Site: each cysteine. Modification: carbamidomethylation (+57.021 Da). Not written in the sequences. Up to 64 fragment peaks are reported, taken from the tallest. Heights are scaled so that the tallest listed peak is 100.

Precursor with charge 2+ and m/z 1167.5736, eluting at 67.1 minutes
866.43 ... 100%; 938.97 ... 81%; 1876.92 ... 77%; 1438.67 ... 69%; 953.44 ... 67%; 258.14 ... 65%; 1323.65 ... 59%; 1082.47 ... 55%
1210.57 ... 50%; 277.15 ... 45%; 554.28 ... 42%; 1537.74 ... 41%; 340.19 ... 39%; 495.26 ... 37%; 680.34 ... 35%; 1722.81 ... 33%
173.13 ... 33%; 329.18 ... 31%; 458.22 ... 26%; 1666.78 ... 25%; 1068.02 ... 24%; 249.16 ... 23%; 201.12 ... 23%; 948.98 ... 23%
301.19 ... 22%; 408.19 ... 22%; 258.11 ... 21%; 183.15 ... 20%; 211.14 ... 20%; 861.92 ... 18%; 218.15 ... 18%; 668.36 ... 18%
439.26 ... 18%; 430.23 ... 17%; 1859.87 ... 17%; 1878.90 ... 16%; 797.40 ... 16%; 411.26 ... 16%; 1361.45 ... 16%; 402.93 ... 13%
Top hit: SLGAEPLEVDLKESGEGQGGYAK
Reliability: 99%
Precursor mass error: -2.6 ppm | Share of listed intensity explained: 73% | Bond coverage: 14 of 22 | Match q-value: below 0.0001 | Protein: NAD(P) transhydrogenase, mitochondrial (NNT, Q13423) | Protein positions: 268-290 | Residues the ladder does not order: S1-L2, P6-L7, S14-E16, G17-Q18, G19-Y21, A22-K23
What each peak is: {"173.13": "a2", "183.15": "internal PL-CO", "201.12": "b2", "211.14": "internal PL", "218.15": "y2", "258.14": "b3", "301.19": "a4", "329.18": "b4", "340.19": "internal EPL", "430.23": "a5", "439.26": "internal PLEV", "458.22": "b5", "495.26": "y5", "554.28": "internal PLEVD", "668.36": "b7", "680.34": "y7", "797.40": "b8", "938.97": "y18++", "953.44": "y10", "1082.47": "y11", "1210.57": "y12", "1323.65": "y13", "1438.67": "y14", "1537.74": "y15", "1666.78": "y16", "1876.92": "y18", "1878.90": "b19-H2O"}

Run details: Biological source: Homo sapiens. Sample conditions: material: retinal pigment epithelium, organelle-enriched fraction; clinical group: early AMD (Minnesota Grading System stage 2). Peptides were generated by digestion with trypsin. Measured on Orbitrap Fusion Lumos.